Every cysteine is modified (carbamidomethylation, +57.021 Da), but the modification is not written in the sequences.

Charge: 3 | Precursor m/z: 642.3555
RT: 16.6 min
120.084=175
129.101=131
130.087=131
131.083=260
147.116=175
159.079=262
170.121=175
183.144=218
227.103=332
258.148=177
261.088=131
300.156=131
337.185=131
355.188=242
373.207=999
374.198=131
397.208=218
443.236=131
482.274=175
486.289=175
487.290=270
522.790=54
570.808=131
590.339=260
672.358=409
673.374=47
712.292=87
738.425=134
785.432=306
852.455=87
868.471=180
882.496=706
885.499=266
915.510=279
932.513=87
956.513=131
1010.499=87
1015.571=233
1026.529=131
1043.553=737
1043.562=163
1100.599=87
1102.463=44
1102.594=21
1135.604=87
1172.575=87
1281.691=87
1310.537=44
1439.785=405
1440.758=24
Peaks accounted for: y1 147.116, y3 373.207, y4 486.289, y6 672.358, y7 785.432, y8 882.496, b2 159.079, b5 590.339, b8 915.510, b9 1043.562, b10++ 570.808, b13 1439.785, y1-H2O 129.101, y1-NH3 130.087, y2-H2O 258.148, b9-NH3 1026.529, a2 131.083, a9 1015.571, int(PE) 227.103, int(LGE) 300.156, int(PLGE) 397.208, int(RPVE) 482.274
Top candidate: SAFKRPVEQPLGEIPEK
Conf.: 99%
Mods: none
Calculated monoisotopic mass: 1924.0418 Da
Precursor error: +1.5 ppm
Share of listed intensity explained: 61%
Bond coverage: 9 of 16
Species: Bos taurus
Order not shown by the fragments: S1-A2, F3-R5, P6-E8, G12-E13, P15-E16

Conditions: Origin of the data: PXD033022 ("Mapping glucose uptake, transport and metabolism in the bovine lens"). The analysed material came from Bos taurus. The protease here was trypsin. Spectrometer: TripleTOF 5600.